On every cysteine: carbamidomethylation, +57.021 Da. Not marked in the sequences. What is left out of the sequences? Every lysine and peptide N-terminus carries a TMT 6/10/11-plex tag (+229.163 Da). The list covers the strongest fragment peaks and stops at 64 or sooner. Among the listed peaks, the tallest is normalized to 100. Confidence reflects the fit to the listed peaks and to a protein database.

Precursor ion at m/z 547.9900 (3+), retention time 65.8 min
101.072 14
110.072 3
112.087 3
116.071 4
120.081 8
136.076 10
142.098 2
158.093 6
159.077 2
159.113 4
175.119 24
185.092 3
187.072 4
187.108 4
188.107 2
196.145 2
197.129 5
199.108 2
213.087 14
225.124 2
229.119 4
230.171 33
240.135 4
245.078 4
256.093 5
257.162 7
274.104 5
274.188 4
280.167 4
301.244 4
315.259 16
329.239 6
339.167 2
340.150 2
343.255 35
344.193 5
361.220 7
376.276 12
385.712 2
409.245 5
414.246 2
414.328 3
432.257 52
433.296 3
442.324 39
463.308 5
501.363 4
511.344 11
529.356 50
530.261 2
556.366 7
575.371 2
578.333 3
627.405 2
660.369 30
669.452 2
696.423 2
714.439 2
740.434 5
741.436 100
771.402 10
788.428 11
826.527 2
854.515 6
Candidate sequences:
  IVSPDLQLDASVR, 0.90
Modified residues: only the fixed ones | Molecular formula: C69[13C]4H125N18[15N]O23 | Theoretical neutral mass: 1640.9300 Da | Precursor error: +11.0 ppm | Intensity explained: 82% | Bonds covered: 10 of 12 | Species: Mus musculus
Matched peaks: 175.119: y1, 274.188: y2, 361.220: y3, 432.257: y4, 660.369: y6, 788.428: y7, 343.255: b1, 442.324: b2, 529.356: b3, 741.436: b5, 854.515: b6, 158.093: y1-17, 257.162: y2-17, 344.193: y3-17, 414.246: y4-18, 530.261: y5-17, 771.402: y7-17, 385.712: y7-18(2+), 511.344: b3-18, 315.259: a1, 414.328: a2, 501.363: a3, 826.527: a6, 159.077: AS internal, 159.113: VS-28 internal, 185.092: SP internal, 187.072: DA internal, 187.108: VS internal, 213.087: PD internal, 229.119: DL internal, 256.093: DAS-18 internal, 274.104: DAS internal, 101.072: immonium Q, 112.087: immonium R-17, 230.171: tag ion

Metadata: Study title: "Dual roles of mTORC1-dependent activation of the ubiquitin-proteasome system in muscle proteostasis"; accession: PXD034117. The material is from Mus musculus. Proteomics of mouse muscle with chronic mTORC1 stimulation through muscle-specific Tsc1 deletion, with or without PKB/Akt stimulation, compared with controls. The study tests how mTORC1 drives ubiquitin-proteasome system stimulation and muscle atrophy. Digestion of the proteins employed trypsin. The spectra were recorded on Q Exactive HF.